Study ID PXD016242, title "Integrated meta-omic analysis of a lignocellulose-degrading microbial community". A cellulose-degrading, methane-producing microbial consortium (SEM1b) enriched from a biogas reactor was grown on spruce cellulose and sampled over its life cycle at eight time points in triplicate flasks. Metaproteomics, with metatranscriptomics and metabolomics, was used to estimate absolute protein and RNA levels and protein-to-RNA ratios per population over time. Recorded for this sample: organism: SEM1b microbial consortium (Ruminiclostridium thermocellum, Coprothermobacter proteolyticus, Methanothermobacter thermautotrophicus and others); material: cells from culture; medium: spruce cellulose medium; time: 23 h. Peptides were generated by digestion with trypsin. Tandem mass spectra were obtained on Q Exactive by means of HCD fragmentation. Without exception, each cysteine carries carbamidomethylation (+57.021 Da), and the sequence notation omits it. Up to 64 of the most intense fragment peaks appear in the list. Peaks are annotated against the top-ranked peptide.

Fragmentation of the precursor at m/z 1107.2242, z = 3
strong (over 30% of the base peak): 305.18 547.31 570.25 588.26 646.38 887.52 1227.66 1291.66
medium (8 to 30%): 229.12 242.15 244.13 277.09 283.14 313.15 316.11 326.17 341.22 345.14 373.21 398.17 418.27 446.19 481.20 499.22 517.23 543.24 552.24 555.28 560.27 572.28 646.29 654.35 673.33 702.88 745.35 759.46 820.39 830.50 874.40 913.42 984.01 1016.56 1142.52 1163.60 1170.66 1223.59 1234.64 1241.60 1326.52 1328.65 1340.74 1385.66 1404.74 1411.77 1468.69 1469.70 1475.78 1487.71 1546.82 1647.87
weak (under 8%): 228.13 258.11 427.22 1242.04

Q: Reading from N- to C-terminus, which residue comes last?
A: The residue is lysine (K).

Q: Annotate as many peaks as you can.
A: y3 +TGK 305.18, y4 +L 418.27, y5 +E 547.31, y6 +V 646.38, y7 +L 759.46, y8 +A 830.50, y9 +G 887.52, y10 +E 1016.56, y11 +M(ox) 1163.60, y12 +A 1234.64, y13 +G 1291.66, y14 +I 1404.74, y14++ 702.88, y15 +A 1475.78, y16 +A 1546.82, y17 +T 1647.87, b3 +AAT 244.13, b6 +SGE 517.23, b7 +A 588.26, b10 +PDI 913.42, b12 +TQ 1142.52, b13 +V 1241.60, b15 +GS 1385.66, y13-CH4SO 1227.66, y14-CH4SO 1340.74, y15-CH4SO 1411.77, b4-H2O 313.15, b6-H2O 499.22, b7-H2O 570.25, b13-H2O 1223.59, b16-H2O 1468.69, a7 560.27, int. QV 228.13, int. DI 229.12, int. AIG 242.15, int. GEA 258.11, int. M(ox)E 277.09, int. PDI 326.17, int. GALV 341.22, int. SGEA 345.14, int. PDIT 427.22, int. PDITQ 555.28, int. PDITQV 654.35, b16-H2O isotope 1469.70

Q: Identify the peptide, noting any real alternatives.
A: AATSGEAPDITQVGSTWTAAIGAM(ox)EGALVELTGK - 0.99

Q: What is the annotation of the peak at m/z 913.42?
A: Ion b10 is the peak at m/z 913.42: the first 10 residues (AATSGEAPDI), charge 1+.

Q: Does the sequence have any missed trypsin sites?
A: None.